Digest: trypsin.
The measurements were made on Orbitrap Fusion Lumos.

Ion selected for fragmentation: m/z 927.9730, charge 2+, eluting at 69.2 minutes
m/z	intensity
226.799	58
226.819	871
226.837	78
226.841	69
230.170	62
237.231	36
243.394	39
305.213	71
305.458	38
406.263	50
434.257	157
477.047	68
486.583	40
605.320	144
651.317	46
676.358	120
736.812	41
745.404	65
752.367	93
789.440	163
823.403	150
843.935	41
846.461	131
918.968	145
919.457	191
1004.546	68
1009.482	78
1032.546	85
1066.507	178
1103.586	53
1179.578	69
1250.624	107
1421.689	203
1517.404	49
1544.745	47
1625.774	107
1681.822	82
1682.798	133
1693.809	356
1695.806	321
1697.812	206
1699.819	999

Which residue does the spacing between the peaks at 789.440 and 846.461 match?
Delta = 57.021; match: glycine (G) (residue mass 57.021).

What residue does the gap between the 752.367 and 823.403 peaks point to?
They sit 71.036 apart, and that matches alanine (A) (residue mass 71.037).

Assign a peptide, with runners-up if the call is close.
[TMTpro]-Q[Deamidated]GNALGWATAGGSGFR [0.99]

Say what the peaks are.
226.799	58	?
226.819	871	?
226.837	78	?
226.841	69	?
230.170	62	?
237.231	36	?
243.394	39	?
305.213	71	whole tag
305.458	38	?
406.263	50	a1
434.257	157	b1
477.047	68	?
486.583	40	?
605.320	144	b3
651.317	46	y7
676.358	120	b4
736.812	41	?
745.404	65	?
752.367	93	y8
789.440	163	b5
823.403	150	y9
843.935	41	?
846.461	131	b6
918.968	145	precursor-H2O++
919.457	191	precursor-NH3++
1004.546	68	a7
1009.482	78	y10
1032.546	85	b7
1066.507	178	y11
1103.586	53	b8
1179.578	69	y12
1250.624	107	y13
1421.689	203	y15
1517.404	49	?
1544.745	47	?
1625.774	107	?
1681.822	82	?
1682.798	133	?
1693.809	356	?
1695.806	321	?
1697.812	206	?
1699.819	999	?

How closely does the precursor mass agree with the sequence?
The expected m/z is 927.9745, making the error -1.6 ppm.

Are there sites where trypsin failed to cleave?
No missed sites.

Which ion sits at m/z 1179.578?
The peak at m/z 1179.578 is assigned to y12, which represents the last 12 residues (LGWATAGGSGFR), charge 1+.

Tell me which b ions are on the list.
b1, b3, b4, b5, b6, b7 and b8.